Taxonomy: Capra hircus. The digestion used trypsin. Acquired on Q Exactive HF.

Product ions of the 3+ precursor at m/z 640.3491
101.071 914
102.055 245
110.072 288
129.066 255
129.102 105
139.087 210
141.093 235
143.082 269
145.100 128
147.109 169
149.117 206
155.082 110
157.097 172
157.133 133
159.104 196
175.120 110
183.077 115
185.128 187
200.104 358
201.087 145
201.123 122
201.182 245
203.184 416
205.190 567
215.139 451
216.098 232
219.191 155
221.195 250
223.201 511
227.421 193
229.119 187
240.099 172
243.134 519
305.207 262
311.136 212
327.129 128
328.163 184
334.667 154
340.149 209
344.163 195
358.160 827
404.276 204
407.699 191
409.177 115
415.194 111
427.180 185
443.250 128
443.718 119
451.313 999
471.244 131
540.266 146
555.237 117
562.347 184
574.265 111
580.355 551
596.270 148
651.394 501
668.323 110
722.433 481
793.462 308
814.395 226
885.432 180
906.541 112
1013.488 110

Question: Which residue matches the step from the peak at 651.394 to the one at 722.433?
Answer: A difference of 71.039 is observed; it matches alanine (A), residue mass 71.037.

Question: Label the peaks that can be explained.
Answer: y1 +K(itraq8) (451.313), y2 +E (580.355), y3 +A (651.394), y4 +A (722.433), y5 +A (793.462), y6 +L (906.541), b2 +IE (243.134), b3 +D (358.160), b4 +L (471.244), b7 +SQQ (814.395), b8 +A (885.432), b9 +Q (1013.488), y2-18 (562.347), b3-18 (340.149), b5-18 (540.266), b6-18 (668.323), a2 (215.139), a4 (443.250), internal-QQA (328.163), internal-SQQA (415.194), immonium Q (101.071), immonium E (102.055)

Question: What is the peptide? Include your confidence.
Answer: {"IEDLSQQAQLAAAEK(itraq8)": "99%"}

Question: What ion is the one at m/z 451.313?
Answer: The signal at m/z 451.313 corresponds to y1, namely the last residue (K), charge 1+.

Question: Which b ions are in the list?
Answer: b2, b3, b4, b7, b8 and b9.

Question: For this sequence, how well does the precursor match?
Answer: Using the theoretical m/z of 640.3511, one obtains an error of -3.1 ppm.